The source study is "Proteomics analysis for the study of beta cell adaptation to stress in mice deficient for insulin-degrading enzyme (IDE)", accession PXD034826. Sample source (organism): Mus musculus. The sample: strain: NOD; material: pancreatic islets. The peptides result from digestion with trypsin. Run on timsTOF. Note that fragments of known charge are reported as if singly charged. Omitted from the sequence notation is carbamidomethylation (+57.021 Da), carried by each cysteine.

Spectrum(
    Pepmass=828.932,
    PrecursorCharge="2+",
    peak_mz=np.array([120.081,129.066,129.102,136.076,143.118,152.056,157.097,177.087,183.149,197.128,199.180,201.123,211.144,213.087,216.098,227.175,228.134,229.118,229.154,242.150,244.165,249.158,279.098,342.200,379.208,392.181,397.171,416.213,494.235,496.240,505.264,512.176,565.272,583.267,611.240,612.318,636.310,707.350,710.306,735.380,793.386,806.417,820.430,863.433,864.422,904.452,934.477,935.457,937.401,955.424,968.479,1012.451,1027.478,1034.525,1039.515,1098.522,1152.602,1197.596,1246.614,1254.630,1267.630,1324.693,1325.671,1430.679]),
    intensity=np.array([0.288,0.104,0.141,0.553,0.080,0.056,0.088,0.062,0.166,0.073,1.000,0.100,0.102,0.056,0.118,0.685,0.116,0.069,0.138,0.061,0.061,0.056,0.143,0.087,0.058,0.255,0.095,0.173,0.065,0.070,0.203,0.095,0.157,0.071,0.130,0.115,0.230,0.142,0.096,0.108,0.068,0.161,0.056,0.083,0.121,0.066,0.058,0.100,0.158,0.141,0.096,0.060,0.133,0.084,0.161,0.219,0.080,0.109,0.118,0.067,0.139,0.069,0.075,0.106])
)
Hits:
- LLYDLADQLHAAVGAS 99%
Mods: none | Molecular formula: C74H117N19O24 | Calculated mass: 1655.8519 Da | Bond coverage: 7 of 15 | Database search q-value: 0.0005 | Protein match: Electron transfer flavoprotein subunit alpha, mitochondrial (Etfa, Q99LC5) | Organism: Mus musculus | Termini: one end was not made by the enzyme | Residues the ladder does not order: D7-A12, V13-G14, A15-S16
Annotation:
y2: 177.087
y10: 968.479
y11: 1039.515
y12: 1152.602
y13: 1267.630
y14: 1430.679
b2: 227.175
b4: 505.264
b12: 1324.693
y3-H2O: 216.098
a2: 199.180
AVG internal: 228.134
AAV internal: 242.150
QLH internal: 379.208
LYD internal: 392.181
DQLH internal: 494.235
immonium Y: 136.076